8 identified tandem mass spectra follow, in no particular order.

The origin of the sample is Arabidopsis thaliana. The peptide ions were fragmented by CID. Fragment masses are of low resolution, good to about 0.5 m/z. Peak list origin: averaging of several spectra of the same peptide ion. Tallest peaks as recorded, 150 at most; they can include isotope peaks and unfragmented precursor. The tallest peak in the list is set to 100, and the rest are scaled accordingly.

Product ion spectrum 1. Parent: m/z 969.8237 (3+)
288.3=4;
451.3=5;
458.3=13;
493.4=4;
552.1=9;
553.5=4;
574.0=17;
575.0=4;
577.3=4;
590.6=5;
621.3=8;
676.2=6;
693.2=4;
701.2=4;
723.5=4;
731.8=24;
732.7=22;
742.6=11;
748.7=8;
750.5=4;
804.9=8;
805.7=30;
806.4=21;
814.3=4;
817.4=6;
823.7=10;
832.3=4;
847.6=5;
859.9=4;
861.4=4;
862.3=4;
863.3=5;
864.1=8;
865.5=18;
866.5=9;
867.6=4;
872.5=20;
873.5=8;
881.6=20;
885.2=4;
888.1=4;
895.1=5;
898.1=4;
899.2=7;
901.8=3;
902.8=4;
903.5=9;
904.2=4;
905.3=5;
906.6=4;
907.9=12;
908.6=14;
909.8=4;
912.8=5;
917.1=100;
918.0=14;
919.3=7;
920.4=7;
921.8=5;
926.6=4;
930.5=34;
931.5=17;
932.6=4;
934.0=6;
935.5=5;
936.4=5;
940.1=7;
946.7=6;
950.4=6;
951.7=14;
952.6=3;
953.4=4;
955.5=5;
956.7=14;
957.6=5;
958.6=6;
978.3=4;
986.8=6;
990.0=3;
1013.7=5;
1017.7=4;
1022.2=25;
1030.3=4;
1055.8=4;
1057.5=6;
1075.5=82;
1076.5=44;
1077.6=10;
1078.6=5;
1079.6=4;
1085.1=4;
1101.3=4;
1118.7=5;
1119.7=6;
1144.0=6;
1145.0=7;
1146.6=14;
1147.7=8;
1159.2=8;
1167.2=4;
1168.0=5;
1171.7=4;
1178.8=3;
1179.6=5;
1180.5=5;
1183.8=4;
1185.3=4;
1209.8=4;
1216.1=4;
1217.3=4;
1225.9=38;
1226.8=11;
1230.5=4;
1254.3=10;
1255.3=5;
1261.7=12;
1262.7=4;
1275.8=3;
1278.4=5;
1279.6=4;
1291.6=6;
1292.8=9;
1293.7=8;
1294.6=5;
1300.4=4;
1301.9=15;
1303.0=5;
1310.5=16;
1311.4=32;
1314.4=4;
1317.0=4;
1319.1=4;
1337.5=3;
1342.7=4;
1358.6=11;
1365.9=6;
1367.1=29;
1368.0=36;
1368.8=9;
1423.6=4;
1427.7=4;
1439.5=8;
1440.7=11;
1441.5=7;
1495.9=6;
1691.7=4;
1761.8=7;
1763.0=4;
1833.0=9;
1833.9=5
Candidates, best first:
1) [+304.2054]-TSGGPLISTSYDYDAPIDEYGLLR, probability 90%
Assignments: y2 (288.3), y4 (458.3), y10²⁺ (574.0), y5 (621.3), b12²⁺ (742.6), y6 (750.5), b6 (817.4), b13²⁺ (823.7), y7 (865.5), y7+i (866.5), b14-H2O²⁺ (872.5), b14²⁺ (881.6), b15-H2O²⁺ (907.9), b15²⁺ (917.1), b7 (930.5), b7+i (931.5), b16-H2O²⁺ (956.7), b8 (1017.7), b17²⁺ (1022.2), y9 (1075.5), y9+i (1076.5), b9 (1118.7), y10 (1146.6), y10+i (1147.7), y21²⁺ (1179.6), b20²⁺ (1225.9), b21²⁺ (1254.3), y11 (1261.7), y11+i (1262.7), b22-H2O²⁺ (1301.9), b22²⁺ (1310.5), b23²⁺ (1367.1), b14 (1761.8), b14+i (1763.0), b15 (1833.0), b15+i (1833.9)

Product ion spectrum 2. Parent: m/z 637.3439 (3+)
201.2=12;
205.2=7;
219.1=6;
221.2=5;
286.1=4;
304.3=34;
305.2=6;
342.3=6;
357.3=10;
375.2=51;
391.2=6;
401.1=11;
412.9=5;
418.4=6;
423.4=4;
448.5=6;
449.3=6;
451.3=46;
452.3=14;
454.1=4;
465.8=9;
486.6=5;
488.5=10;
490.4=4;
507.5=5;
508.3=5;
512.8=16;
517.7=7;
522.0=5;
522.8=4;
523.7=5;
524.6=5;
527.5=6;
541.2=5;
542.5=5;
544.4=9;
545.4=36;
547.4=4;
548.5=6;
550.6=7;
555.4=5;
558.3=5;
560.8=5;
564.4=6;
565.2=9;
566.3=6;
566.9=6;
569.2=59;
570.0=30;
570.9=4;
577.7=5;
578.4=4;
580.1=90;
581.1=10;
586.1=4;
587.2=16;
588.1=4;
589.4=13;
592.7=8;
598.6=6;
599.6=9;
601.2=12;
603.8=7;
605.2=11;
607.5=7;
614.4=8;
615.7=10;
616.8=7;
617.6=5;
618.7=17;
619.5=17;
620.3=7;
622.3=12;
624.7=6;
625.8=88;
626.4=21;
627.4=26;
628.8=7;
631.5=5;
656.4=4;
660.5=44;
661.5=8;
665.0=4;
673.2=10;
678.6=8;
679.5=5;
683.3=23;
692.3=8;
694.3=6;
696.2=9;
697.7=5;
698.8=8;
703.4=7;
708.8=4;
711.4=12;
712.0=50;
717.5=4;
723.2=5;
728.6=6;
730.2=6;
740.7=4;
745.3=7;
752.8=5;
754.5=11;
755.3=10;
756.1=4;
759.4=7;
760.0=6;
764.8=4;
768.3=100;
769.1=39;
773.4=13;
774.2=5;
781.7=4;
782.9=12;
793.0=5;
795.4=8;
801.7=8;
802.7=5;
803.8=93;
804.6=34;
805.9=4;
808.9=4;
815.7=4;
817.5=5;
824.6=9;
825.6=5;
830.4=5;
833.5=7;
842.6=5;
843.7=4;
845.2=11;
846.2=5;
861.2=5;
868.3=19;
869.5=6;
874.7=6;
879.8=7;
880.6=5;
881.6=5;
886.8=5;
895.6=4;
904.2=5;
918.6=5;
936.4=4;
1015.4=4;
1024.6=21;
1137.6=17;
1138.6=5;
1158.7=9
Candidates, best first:
1) [+304.2054]-YDQIAELLN[+0.9840]GIAER, probability 99%
Assignments: y2 (304.3), y3-H2O (357.3), y3 (375.2), y4 (488.5), y5 (545.4), b7²⁺ (569.2), b8²⁺ (625.8), y6 (660.5), y6+i (661.5), a3 or b9²⁺ (683.3), b3 (711.4), b10²⁺ (712.0), b11²⁺ (768.3), y7 (773.4), b12²⁺ (803.8), b4 (824.6), b4+i (825.6), b5 (895.6), b6 (1024.6), b7 (1137.6), b7+i (1138.6)

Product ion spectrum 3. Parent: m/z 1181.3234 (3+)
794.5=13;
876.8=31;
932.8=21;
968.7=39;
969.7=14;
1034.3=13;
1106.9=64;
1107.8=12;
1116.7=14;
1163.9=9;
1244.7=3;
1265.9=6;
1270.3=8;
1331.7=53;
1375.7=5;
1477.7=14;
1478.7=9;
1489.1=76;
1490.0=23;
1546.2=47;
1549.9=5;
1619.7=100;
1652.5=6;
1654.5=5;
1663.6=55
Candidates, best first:
1) [+304.2054]-LK[+304.2054]LELAQFAELEAFSQFSSDLDK[+304.2054], probability 90%
Assignments: y4 (794.5), b10²⁺ (876.8), b11²⁺ (932.8), y6 (968.7), y6+i (969.7), b14²⁺ (1106.9), b18²⁺ (1331.7), y10 (1477.7), y10+i (1478.7), b21²⁺ (1489.1), b22²⁺ (1546.2)

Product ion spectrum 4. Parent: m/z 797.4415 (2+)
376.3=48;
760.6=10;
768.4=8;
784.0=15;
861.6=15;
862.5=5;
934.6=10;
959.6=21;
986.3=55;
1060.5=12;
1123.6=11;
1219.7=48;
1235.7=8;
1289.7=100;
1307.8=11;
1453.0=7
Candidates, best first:
1) [+304.2054]-AVC[+57.0215]VEAGMLALR, probability 90%
Assignments: b1 (376.3), b6 (934.6), y9 (959.6), b9 (1235.7)

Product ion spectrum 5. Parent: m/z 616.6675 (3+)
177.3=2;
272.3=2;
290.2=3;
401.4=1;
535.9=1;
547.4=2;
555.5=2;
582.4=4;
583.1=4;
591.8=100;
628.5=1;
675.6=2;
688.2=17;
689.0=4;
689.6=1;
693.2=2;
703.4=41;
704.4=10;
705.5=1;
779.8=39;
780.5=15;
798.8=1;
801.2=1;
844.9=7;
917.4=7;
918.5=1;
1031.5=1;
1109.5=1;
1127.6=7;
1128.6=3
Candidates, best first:
1) [+304.2054]-ELGVPIVMHDYLTG, probability 90%
Assignments: y3-H2O (272.3), y3 (290.2), b2 (547.4), y6-NH3 (688.2), b4 (703.4), b4+i (704.4), b11²⁺ (779.8), y8-H2O (917.4), y8-H2O+i (918.5), y10-H2O (1127.6), y10-H2O+i (1128.6)

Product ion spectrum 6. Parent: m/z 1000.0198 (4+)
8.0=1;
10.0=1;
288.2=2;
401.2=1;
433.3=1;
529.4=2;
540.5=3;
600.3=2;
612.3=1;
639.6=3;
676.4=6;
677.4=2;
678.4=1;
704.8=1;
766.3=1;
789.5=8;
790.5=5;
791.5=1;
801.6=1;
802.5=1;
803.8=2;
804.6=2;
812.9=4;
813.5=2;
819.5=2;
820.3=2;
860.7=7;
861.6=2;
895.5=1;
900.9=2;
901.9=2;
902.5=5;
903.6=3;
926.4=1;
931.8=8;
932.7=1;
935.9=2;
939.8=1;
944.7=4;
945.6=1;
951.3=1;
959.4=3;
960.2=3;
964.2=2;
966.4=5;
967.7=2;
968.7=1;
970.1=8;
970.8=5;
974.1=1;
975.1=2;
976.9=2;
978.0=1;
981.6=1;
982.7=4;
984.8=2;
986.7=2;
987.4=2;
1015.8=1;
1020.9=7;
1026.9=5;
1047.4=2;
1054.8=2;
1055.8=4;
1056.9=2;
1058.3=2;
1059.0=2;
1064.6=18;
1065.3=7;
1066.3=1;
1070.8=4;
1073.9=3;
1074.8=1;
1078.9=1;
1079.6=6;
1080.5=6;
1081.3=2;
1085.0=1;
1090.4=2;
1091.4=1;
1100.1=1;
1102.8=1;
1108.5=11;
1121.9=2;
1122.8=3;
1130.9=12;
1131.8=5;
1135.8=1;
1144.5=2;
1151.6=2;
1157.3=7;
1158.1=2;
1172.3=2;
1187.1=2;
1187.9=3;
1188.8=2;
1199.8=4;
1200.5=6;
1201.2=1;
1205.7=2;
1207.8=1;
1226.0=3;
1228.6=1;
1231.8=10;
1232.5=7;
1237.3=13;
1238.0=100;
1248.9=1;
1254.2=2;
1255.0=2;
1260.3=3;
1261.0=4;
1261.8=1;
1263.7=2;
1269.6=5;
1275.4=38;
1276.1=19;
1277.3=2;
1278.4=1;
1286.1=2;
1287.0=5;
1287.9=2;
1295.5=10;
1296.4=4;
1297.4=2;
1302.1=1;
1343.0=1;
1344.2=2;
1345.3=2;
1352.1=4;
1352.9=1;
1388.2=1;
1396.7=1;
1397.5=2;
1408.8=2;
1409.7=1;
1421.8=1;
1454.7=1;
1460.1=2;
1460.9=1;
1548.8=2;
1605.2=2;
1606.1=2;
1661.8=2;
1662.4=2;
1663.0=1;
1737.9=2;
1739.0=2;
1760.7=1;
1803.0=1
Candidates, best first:
1) [+304.2054]-QAFDEAISELDTLNEESYK[+304.2054]DSTLIM[+15.9949]QLLR, probability 99%
Assignments: y4 (529.4), y5 (676.4), y5+i (677.4), y6 (789.5), y6+i (790.5), y7 (902.5), y7+i (903.6), b6 (966.4), y15-H2O²⁺ (1064.6), b7 (1079.6), y16²⁺ (1130.9), y10 (1205.7), y18²⁺ (1238.0), y19²⁺ or b9 (1295.5)

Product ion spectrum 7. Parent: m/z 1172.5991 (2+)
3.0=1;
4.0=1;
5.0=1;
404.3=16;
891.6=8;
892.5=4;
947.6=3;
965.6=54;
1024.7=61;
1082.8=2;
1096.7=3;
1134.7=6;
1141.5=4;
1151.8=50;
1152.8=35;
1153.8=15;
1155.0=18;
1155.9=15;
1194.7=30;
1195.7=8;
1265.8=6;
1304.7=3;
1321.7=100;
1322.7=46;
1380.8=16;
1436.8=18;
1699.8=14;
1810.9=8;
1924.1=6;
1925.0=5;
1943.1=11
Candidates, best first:
1) [+304.2054]-VLQTYNGAPMPSTEQTFR, probability 90%
Assignments: b1 (404.3), b5-H2O (891.6), y8-H2O (947.6), y8 (965.6), y9 (1096.7), b8-NH3 (1134.7), b8 (1151.8), b8+i (1152.8), y12-NH3 (1304.7), y12 (1321.7), y12+i (1322.7), y15 (1699.8), y16-NH3 (1810.9), y17-NH3 (1924.1), y17-NH3+i (1925.0)

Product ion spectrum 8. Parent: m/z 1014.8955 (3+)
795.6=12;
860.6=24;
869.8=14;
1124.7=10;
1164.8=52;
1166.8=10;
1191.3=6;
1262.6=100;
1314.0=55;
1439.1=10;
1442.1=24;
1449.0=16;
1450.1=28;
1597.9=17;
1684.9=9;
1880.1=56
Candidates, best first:
1) [+304.2054]-LSQVK[+304.2054]PPSSFTPQEIEYLTNR, probability 90%
Assignments: y6 (795.6), b15²⁺ (1124.7), b5 (1164.8), y10 (1262.6), y13 (1597.9), y14 (1684.9)